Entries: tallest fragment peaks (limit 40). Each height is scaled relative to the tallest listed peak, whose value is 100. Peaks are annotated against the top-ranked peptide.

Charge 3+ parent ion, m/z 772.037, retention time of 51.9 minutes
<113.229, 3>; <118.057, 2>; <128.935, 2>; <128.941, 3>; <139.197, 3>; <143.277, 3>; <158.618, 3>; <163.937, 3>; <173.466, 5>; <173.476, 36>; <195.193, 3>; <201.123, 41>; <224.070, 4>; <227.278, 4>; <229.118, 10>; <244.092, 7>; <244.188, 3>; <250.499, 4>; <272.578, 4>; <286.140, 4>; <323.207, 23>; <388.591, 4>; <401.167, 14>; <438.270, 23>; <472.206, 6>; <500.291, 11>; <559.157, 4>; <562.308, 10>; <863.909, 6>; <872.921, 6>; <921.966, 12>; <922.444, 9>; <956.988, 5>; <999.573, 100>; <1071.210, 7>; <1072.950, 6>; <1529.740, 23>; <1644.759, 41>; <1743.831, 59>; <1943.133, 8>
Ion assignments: y4+ (438.270), y9+ (999.573), y9++ (500.291), y14+ (1529.740), y15+ (1644.759), y16+ (1743.831), y17++ (921.966), b2+ (229.118), b3+ (286.140), b4+ (401.167), b5+ (472.206), y3-H2O+ (323.207), y16-NH3++ (863.909), a2+ (201.123), int EN (244.092), int PRPPN (562.308)
Sequence: DLGDAVVDGENDDPRPPNPPKP (90%)
Modified residues: none
Taxon: Homo sapiens
Neutral mass: 2313.089 Da
Order not fixed by the main ion series: D1-L2, G9-D13, P14-N18, P19-P22

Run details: The sample comes from Homo sapiens. Peptides presented by HLA-DQ8 were immunopurified from one EBV-transformed B lymphoblastoid cell line to identify linear, spliced and modified peptides. The design is a single sample split into HPLC fractions, with no comparison between conditions. Sample details: material: B lymphoblastoid cells (EBV-transformed), HLA-DQ8 immunopurified peptides; extract: anti-HLA-DQ immunoaffinity, acid elution. The spectra come from peptides that were not subjected to protease digestion. MS/MS acquired on Orbitrap Fusion.